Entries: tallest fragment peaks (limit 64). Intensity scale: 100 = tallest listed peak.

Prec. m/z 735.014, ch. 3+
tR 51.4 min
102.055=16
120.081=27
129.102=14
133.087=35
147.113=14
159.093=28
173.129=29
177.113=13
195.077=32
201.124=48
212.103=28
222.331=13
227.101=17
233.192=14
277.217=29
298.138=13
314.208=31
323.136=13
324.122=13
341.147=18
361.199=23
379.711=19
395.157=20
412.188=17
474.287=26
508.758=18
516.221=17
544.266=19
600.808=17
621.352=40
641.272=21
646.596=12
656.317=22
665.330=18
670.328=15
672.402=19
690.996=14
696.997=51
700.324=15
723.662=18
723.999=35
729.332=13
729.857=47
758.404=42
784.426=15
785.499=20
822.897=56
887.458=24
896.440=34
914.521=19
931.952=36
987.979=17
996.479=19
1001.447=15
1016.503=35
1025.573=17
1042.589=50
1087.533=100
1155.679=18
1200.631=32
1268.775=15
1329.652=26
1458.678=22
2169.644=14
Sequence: NPEAFWEEIAEEHFLWR
Confidence: very strong, 99%
Monoisotopic mass: 2202.0171 Da
Share of listed intensity explained: 60%
Backbone bonds with an ion: 15 of 16
Protein match: Acetate--CoA ligase (Celly_1908, F0RCN4)
Position in protein: 22-38
Organism: Cellulophaga lytica
Order taken from the database: W16-R17
Matched peaks: 361.20: y2; 474.29: y3; 621.35: y4; 758.40: y5; 379.71: y5^2; 887.46: y6; 1016.50: y7; 508.76: y7^2; 1087.53: y8; 544.27: y8^2; 1200.63: y9; 600.81: y9^2; 1329.65: y10; 665.33: y10^2; 1458.68: y11; 729.86: y11^2; 822.90: y12^2; 896.44: y13^2; 931.95: y14^2; 996.48: y15^2; 697.00: y16^3; 212.10: b2; 341.15: b3; 412.19: b4; 656.32: y10-H2O^2; 195.08: b2-NH3; 323.14: b3-H2O; 324.12: b3-NH3; 395.16: b4-NH3; 729.33: precursor-NH3^3; 102.06: E immonium; 120.08: F immonium; 159.09: W immonium

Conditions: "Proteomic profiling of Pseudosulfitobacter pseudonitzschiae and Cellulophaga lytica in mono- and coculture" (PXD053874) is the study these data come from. The study covers Cellulophaga lytica and Pseudosulfitobacter pseudonitzschiae. Sample details: material: cells from agar colonies; medium: RMAR agar (1.2% agar). Proteolysis: trypsin. Which instrument and fragmentation? Orbitrap Exploris 480 and HCD.